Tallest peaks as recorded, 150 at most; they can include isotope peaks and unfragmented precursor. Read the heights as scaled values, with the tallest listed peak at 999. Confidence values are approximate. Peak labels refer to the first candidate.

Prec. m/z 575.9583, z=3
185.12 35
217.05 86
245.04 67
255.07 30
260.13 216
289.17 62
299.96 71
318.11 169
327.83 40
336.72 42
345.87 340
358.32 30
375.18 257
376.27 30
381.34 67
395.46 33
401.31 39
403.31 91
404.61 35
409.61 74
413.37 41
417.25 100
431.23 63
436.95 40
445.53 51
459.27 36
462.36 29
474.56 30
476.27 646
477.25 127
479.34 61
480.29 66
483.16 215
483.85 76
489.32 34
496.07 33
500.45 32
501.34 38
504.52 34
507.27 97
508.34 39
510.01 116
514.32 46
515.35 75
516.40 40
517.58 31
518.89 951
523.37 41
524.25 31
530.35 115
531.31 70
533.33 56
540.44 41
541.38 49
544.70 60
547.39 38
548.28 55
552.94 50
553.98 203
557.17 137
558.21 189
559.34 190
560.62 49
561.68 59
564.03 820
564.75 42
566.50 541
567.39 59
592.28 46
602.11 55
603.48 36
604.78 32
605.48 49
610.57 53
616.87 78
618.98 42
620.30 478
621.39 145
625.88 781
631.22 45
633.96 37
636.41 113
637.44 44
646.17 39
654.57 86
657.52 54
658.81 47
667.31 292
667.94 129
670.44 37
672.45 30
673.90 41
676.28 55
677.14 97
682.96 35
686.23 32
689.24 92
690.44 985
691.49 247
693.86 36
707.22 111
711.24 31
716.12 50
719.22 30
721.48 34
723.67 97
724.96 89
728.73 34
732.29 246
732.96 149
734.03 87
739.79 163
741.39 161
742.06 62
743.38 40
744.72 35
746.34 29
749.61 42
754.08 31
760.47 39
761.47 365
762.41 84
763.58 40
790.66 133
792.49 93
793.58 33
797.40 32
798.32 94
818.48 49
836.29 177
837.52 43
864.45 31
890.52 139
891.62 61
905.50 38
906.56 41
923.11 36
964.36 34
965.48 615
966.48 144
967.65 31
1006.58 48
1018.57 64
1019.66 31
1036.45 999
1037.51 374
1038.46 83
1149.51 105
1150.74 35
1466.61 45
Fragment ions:
m/z 217.05: a2
m/z 245.04: b2
m/z 260.13: y2
m/z 345.87: y6²⁺
m/z 375.18: y3
m/z 376.27: y3 13C
m/z 381.34: y7²⁺
m/z 459.27: y4-NH3
m/z 476.27: y4
m/z 477.25: y4 13C
m/z 483.16: b8²⁺
m/z 507.27: b4
m/z 508.34: b4 13C
m/z 510.01: b9-H2O²⁺ or y9²⁺
m/z 518.89: b9²⁺
m/z 553.98: y10²⁺
m/z 559.34: y5-H2O
m/z 566.50: b10-H2O²⁺
m/z 620.30: b5
m/z 621.39: b5 13C
m/z 625.88: b11²⁺
m/z 667.31: b12-H2O²⁺
m/z 689.24: b6-H2O
m/z 690.44: y6
m/z 691.49: y6 13C
m/z 707.22: b6
m/z 724.96: b13-H2O²⁺
m/z 741.39: y13²⁺
m/z 761.47: y7
m/z 762.41: y7 13C
m/z 790.66: b14²⁺
m/z 836.29: b7
m/z 890.52: y8
m/z 891.62: y8 13C
m/z 965.48: b8
m/z 966.48: b8 13C
m/z 1036.45: b9
m/z 1037.51: b9 13C
m/z 1149.51: b10
m/z 1466.61: b13
What it could be: {"IMDFLSEEAITTDLK": "99%"}
PTMs: none
Chemical formula: C76H124N16O27S
Monoisotopic mass: 1724.8543 Da
Mass error: -0.7 ppm
Intensity explained: 61%
Neutral mass: 1724.853 Da

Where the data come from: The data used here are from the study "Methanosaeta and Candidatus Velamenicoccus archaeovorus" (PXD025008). Sample details: run type: fraction series; organism: Methanosaeta and Candidatus Velamenicoccus archaeovorus (enrichment culture); material: cells; medium: methanogenic medium with limonene as carbon source; fraction: gel slice 10. The digest was prepared with trypsin. MS/MS on LTQ Orbitrap Velos, fragmentation by CID. Fragment m/z values are accurate only to about 0.5.